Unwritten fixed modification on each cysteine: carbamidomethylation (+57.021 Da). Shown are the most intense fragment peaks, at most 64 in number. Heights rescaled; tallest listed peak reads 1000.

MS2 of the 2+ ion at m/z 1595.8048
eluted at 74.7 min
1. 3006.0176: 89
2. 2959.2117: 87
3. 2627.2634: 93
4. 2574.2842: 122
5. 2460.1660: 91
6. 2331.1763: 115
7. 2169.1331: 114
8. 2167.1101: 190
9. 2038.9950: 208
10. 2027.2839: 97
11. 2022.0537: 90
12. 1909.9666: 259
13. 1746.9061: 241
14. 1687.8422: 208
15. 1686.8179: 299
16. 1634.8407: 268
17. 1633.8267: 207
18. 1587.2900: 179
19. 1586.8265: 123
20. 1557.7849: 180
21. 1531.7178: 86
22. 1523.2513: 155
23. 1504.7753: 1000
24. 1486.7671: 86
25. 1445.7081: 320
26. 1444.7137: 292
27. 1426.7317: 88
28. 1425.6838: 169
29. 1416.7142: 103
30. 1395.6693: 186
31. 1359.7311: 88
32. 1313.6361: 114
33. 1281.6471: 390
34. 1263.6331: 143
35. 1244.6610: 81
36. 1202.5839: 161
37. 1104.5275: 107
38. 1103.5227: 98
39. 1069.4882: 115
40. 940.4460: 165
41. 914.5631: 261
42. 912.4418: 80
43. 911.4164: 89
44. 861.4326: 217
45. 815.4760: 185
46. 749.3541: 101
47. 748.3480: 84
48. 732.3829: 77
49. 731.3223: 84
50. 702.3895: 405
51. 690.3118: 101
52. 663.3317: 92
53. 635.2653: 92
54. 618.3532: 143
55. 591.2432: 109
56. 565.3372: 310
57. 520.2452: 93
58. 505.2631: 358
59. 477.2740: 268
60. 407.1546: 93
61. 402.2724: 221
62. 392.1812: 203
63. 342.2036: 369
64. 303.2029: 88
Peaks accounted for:
y3 +GVK	303.2029
y4 +V	402.2724
y5 +Y	565.3372
y6 +H	702.3895
y7 +L	815.4760
y8 +V	914.5631
y11 +SQD	1244.6610
y13 +PY	1504.7753
y14 +E	1633.8267
y15 +L	1746.9061
y16 +Y	1909.9666
y17 +E	2038.9950
y18 +K	2167.1101
b3 +ILD	342.2036
b4 +Y	505.2631
b5 +I	618.3532
b6 +N	732.3829
b7 +E	861.4326
b10 +YKE	1281.6471
b11 +Y	1444.7137
b12 +L	1557.7849
b13 +E	1686.8179
b21 2+	1313.6361
y13-H2O	1486.7671
y23-NH3 2+	1416.7142
b10-H2O	1263.6331
a4	477.2740
parent-H2O 2+	1586.8265
parent-NH3 2+	1587.2900
int. LDY	392.1812
int. NEY	407.1546
int. PYSQD	591.2432
int. PYSQDV	690.3118
b11 M+1	1445.7081
y14 M+1	1634.8407
Match: ILDYINEYKEYLEPYSQDVLHYVGVK (prob. 99%)
Calculated monoisotopic mass: 3189.5910 Da | Taxon: Galleria mellonella | Neutral mass: 3189.595 Da

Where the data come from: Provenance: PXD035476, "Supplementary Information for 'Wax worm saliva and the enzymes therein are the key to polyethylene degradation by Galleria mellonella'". Material from Galleria mellonella was analysed. Sample conditions: material: saliva; time: larva; medium: beeswax. Digested with trypsin. Note that the instrument was Q Exactive HF.